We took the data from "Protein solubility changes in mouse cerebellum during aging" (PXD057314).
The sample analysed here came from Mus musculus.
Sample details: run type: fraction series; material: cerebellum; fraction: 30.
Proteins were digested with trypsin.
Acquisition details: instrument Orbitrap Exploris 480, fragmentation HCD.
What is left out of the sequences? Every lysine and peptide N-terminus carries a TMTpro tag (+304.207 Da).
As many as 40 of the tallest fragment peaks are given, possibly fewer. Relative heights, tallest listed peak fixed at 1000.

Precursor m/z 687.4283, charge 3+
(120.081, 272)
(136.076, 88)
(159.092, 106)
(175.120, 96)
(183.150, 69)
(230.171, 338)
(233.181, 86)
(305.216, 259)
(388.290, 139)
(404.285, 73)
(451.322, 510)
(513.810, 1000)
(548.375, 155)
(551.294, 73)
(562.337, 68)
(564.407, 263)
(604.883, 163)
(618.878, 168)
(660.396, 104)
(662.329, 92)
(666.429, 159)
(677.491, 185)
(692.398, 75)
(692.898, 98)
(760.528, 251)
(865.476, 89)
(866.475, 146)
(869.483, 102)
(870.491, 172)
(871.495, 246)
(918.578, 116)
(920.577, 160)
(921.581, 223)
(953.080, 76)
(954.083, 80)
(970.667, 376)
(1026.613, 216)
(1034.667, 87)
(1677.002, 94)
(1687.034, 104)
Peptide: SKSDPIM(+15.99)LLK
Confidence: confident
Formula: C74[13C]21H165N15[15N]6O25S; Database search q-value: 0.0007; Protein: Pyruvate dehydrogenase E1 component subunit alpha, somatic form, mitochondrial (Pdha1, P35486); Residues: 312-321; Precursor neutral mass: 2059.263 Da; Order not shown by the fragments: S1-D4
Labelled peaks:
- 451.32: y1
- 564.41: y2
- 677.49: y3
- 1034.67: y6
- 1026.61: b4
- 513.81: b4++
- 562.34: b5++
- 618.88: b6++
- 692.40: b7++
- 760.53: y4-CH4SO
- 920.58: y5-NH3
- 970.67: y6-CH4SO
- 305.22: tag ion
- 692.90: b7++ M+1